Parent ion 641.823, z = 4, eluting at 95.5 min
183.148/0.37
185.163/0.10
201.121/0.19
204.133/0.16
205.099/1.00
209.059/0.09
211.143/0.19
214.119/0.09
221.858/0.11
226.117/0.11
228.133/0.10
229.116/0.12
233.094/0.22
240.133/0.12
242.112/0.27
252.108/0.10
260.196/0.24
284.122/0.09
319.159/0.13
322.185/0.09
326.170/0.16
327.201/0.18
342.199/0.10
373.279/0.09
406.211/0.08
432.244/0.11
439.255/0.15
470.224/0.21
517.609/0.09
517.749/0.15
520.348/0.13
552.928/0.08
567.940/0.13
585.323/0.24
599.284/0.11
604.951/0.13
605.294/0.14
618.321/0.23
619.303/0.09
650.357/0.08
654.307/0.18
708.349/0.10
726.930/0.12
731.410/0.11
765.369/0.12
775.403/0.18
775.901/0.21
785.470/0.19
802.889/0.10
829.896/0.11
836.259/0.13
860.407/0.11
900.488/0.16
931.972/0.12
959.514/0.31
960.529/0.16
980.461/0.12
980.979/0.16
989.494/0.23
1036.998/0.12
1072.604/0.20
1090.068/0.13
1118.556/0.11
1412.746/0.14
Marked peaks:
260.196 y2 +LK
373.279 y3 +L
520.348 y4 +F
785.470 y6 +HQ
900.488 y7 +D
1412.746 y11
775.403 y12(2+) +H
989.494 y16(2+)
233.094 b2 +TM
980.979 y16-17(2+)
205.099 a2
242.112 int. PGS
322.185 int. ALH
470.224 int. PGSLD
775.901 y12(2+) M+1
Sequence: TMPGSLDEALHNLEK[Formyl]DHQFLLK
Est. probability: 0.35
Precursor neutral mass: 2563.263 Da

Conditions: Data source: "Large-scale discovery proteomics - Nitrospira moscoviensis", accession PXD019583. The sample was prepared from Nitrospira moscoviensis. Enzyme: trypsin. Run on Q Exactive.